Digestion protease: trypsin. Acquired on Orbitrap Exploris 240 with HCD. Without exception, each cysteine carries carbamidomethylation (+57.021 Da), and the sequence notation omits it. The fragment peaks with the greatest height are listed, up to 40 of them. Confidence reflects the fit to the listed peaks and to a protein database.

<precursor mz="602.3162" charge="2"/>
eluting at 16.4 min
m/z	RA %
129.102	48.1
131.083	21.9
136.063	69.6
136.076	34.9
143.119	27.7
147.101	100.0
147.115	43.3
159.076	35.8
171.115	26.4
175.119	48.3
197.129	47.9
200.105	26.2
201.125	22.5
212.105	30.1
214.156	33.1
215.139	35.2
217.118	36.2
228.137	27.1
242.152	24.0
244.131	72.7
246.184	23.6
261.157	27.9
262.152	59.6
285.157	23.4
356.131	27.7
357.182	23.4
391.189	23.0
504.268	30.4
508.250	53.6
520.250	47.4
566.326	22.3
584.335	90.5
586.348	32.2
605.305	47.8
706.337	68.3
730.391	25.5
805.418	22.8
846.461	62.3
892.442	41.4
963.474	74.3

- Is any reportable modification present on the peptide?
  No modifications to list.

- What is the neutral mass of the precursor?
  1202.618 Da, obtained as 2 × (m/z − 1.00728).

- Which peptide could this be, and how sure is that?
  #1 ASAQGAITIDEK (prob. 99%)

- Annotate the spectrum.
  147.115 = y1; 391.189 = y3; 504.268 = y4; 605.305 = y5; 846.461 = y8; 159.076 = b2; 129.102 = y1-H2O; 212.105 = b3-H2O; 131.083 = a2

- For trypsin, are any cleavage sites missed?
  Missed cleavages: none.

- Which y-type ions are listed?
  y1, y3, y4, y5 and y8.